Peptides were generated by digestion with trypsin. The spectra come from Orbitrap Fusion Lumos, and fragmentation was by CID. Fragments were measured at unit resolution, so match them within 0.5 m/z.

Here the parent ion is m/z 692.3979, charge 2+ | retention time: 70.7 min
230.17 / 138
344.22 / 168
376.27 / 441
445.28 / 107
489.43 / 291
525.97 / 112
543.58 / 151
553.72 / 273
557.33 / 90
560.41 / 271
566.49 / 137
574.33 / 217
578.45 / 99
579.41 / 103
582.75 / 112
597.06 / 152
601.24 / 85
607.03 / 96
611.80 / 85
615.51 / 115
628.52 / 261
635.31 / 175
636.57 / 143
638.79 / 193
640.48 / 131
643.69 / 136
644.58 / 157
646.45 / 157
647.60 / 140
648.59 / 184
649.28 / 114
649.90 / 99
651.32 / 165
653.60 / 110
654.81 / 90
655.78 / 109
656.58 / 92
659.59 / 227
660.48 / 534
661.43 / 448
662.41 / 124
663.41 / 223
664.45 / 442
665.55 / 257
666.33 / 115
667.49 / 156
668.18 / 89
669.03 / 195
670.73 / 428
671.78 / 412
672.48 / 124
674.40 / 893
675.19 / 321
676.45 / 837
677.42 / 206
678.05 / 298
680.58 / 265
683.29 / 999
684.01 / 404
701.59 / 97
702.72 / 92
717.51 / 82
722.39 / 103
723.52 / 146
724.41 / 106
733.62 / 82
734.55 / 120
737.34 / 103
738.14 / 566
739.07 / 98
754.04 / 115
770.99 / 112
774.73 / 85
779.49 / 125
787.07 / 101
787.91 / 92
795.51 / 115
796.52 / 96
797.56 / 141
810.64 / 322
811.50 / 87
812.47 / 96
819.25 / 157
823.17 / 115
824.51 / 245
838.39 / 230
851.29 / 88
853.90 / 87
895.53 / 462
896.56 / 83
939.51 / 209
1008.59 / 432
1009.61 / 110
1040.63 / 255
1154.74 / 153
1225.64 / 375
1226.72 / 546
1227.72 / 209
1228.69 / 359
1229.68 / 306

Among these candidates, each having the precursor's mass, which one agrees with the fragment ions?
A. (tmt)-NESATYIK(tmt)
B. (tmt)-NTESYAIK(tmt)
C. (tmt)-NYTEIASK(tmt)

Candidate B: (tmt)-NTESYAIK(tmt). b and y ions with a match: 8 for A, 14 for B and 6 for C.

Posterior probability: 99%
Assigned peaks: precursor-H2O^2 683.29, b6 895.53, y1 376.27, b7 1008.59, y5 810.64, y2 489.43, y3 560.41, y7 1040.63, b5 824.51, b3 574.33, y6 939.51, b1 344.22, y4 723.52, b7 isotope 1009.61, b2 445.28, b3-NH3 557.33, y5 isotope 811.50, b6 isotope 896.56